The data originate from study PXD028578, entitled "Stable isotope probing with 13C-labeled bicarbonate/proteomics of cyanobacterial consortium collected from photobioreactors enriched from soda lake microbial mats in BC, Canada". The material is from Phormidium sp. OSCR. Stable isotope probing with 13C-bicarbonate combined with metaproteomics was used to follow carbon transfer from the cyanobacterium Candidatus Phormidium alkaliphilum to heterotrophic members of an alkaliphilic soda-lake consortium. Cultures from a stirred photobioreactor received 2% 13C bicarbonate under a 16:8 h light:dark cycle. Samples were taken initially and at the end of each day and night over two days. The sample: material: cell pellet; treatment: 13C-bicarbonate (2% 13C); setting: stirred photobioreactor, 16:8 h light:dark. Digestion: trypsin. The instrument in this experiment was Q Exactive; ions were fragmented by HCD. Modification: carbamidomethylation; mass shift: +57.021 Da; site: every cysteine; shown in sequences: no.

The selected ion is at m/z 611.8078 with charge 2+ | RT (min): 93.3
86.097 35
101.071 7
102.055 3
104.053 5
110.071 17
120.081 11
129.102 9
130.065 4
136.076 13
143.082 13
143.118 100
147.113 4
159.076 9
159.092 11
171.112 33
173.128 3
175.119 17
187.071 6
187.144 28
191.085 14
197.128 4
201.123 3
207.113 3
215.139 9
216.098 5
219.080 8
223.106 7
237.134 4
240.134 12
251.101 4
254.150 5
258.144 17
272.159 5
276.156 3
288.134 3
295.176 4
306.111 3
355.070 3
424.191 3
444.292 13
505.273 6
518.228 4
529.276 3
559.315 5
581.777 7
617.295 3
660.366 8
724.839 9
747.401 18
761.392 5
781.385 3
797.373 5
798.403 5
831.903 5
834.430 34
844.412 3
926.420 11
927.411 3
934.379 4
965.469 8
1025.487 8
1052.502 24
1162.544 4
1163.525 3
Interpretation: AVSMSSTDGLVR
Chance of being right: 0.99
Matched intensity: 55% | Bond coverage: 8 of 11 | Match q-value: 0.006 | Observed mass: 1221.601 Da
Explained peaks: 143.118 is a2 | 86.097 is immonium L/I | 834.430 is y8 | 171.112 is b2 | 1052.502 is y10 | 747.401 is y7 | 175.119 is y1 | 258.144 is b3 | 191.085 is int(SM-CO) | 444.292 is y4 | 240.134 is b3-H2O | 965.469 is y9 | 660.366 is y6 | 219.080 is int(SM) | 104.053 is immonium M | 559.315 is y5 | 306.111 is int(SMS)